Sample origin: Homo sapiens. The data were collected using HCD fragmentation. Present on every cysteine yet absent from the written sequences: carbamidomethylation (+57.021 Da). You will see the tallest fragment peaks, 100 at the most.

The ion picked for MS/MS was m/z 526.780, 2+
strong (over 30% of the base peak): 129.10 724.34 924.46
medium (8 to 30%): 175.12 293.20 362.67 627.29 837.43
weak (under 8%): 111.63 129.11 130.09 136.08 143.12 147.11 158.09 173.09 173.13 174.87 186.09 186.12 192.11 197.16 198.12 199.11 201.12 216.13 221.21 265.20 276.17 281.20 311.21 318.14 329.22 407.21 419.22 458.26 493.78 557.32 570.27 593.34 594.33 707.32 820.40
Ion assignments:
175.12 y1 +R
276.17 y2 +T
407.21 y3 +M
570.27 y4 +Y
627.29 y5 +G
724.34 y6 +P
362.67 y6++
837.43 y7 +L
419.22 y7++
924.46 y8 +S
216.13 b2 +KS
329.22 b3 +L
158.09 y1-NH3
707.32 y6-NH3
820.40 y7-NH3
198.12 b2-H2O
199.11 b2-NH3
311.21 b3-H2O
173.13 internal-SL-CO
201.12 internal-SL
318.14 internal-PGY
129.11 R immonium
136.08 Y immonium
Proposed peptides: {"KSLPGYMTR": "very strong"}
PTMs: none
Elemental formula: C46H77N13O13S
Calculated mass: 1051.5485 Da
Matched intensity: 73%
Bond coverage: 8 of 8
From protein: Isocitrate dehydrogenase [NAD] subunit beta, mitochondrial (IDH3B, O43837)
Measured neutral mass: 1051.545 Da
Stretches of unproven order: none